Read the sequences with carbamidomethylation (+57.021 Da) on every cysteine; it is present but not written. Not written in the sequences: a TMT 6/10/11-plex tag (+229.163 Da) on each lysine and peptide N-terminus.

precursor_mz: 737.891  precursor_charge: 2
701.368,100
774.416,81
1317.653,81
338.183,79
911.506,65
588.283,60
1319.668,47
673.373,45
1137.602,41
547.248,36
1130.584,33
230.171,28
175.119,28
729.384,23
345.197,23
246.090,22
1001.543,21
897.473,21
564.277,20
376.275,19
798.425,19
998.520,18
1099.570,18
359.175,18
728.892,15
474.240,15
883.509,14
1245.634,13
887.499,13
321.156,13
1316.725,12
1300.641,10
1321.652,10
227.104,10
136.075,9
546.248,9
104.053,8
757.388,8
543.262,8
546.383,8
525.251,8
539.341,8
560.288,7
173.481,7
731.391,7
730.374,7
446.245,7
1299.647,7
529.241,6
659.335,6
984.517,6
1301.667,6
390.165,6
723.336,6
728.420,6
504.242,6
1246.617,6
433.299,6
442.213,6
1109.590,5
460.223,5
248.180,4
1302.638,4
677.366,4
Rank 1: DENIPLPEYR - 0.99
Chemical formula: C63[13C]4H104N15[15N]O21; Matched intensity: 65%; Bond coverage: 8 of 9; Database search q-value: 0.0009; Source protein: 30S ribosomal protein 3, chloroplastic (CHLRE_02g083950v5, A8I8A3); Order taken from the database: P7-E8
Fragment ions: 175.12 is y1, 338.18 is y2, 564.28 is y4, 677.37 is y5, 774.42 is y6, 887.50 is y7, 1001.54 is y8, 1130.58 is y9, 345.20 is b1, 474.24 is b2, 588.28 is b3, 701.37 is b4, 798.43 is b5, 911.51 is b6, 1137.60 is b8, 321.16 is y2-NH3, 547.25 is y4-NH3, 757.39 is y6-NH3, 984.52 is y8-NH3, 446.25 is a2, 560.29 is a3, 673.37 is a4, 883.51 is a6, 728.89 is precursor-H2O++, 729.38 is precursor-NH3++, 227.10 is int. PE, 390.17 is int. PEY, 136.08 is imm(Y), 230.17 is cleaved tag

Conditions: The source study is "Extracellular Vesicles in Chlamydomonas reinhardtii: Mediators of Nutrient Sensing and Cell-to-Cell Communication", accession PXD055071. The sample was sourced from Chlamydomonas reinhardtii. Sample details: material: extracellular vesicles from culture medium. The proteins were cleaved with trypsin. Spectra were acquired by HCD fragmentation; the instrument was Orbitrap Fusion.